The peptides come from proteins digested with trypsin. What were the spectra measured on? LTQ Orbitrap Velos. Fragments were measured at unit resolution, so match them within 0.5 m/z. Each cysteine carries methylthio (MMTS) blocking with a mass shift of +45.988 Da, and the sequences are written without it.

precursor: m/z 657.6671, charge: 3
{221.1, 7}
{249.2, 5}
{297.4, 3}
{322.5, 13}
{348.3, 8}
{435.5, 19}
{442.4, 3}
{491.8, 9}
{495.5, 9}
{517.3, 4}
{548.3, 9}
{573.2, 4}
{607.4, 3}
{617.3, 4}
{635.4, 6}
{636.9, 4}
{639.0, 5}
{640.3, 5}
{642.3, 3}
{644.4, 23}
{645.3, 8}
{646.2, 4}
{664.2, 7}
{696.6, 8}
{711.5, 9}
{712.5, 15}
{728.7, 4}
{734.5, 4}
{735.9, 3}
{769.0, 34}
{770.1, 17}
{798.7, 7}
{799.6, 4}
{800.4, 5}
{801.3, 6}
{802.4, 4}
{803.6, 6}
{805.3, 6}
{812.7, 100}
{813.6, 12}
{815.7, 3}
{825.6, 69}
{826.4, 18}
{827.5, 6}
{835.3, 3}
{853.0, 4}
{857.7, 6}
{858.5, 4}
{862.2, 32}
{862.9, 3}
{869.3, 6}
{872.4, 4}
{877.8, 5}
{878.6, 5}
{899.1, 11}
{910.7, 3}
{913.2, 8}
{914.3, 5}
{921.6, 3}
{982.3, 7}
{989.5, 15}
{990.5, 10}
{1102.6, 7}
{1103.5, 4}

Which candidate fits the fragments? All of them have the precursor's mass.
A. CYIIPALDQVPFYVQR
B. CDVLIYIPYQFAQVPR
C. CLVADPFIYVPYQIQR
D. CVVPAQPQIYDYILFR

D

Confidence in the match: 99%
Annotated peaks: 221.1 -> a(2), 249.2 -> b(2), 348.3 -> b(3), 435.5 -> b(8)^2 or y(3), 491.8 -> b(9)^2, 495.5 -> y(7)^2, 548.3 -> y(4), 644.4 -> b(6), 645.3 -> b(6) 13C, 711.5 -> y(5), 712.5 -> b(12)^2, 728.7 -> y(11)^2, 769.0 -> b(13)^2, 812.7 -> y(13)^2, 825.6 -> b(14)^2, 862.2 -> y(14)^2, 869.3 -> b(8), 899.1 -> b(15)^2, 989.5 -> y(7), 990.5 -> y(7) 13C, 1102.6 -> y(8), 1103.5 -> y(8) 13C